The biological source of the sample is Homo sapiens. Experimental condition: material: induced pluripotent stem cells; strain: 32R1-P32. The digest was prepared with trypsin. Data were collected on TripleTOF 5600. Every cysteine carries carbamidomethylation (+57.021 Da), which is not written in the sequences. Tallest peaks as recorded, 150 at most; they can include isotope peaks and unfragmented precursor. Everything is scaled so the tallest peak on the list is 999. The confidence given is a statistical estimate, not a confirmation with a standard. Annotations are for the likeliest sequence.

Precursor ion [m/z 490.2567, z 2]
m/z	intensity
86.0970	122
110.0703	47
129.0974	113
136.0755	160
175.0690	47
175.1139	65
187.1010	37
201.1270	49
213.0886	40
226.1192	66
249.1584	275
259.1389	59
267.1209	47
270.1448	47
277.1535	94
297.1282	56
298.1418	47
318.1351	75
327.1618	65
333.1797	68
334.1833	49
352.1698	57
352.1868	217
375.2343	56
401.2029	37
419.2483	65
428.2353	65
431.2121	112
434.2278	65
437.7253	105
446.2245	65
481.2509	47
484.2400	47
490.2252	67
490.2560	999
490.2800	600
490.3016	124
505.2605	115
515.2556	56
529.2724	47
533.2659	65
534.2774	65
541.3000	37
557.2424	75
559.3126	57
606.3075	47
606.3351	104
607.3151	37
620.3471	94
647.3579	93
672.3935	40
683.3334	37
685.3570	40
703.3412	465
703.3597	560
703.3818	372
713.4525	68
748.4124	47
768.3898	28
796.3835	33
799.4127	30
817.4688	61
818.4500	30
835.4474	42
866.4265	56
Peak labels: 333.18 (y3 +GEK); 434.23 (y4 +T); 505.26 (y5 +A); 606.31 (y6 +T); 703.36 (y7 +P); 352.19 (y7++); 866.43 (y8 +Y); 277.15 (b2 +IY); 685.36 (y7-H2O); 259.14 (b2-H2O); 249.16 (a2); 481.25 (p-H2O++); 490.26 (p++); 270.14 (int(PTA)); 86.10 (immonium L/I); 136.08 (immonium Y); 607.32 (y6 isotope)
Peptide candidates:
- IYPTATGEK [99%]
Modifications: none | Matched intensity: 42% | Organism: Homo sapiens | Measured neutral mass: 978.499 Da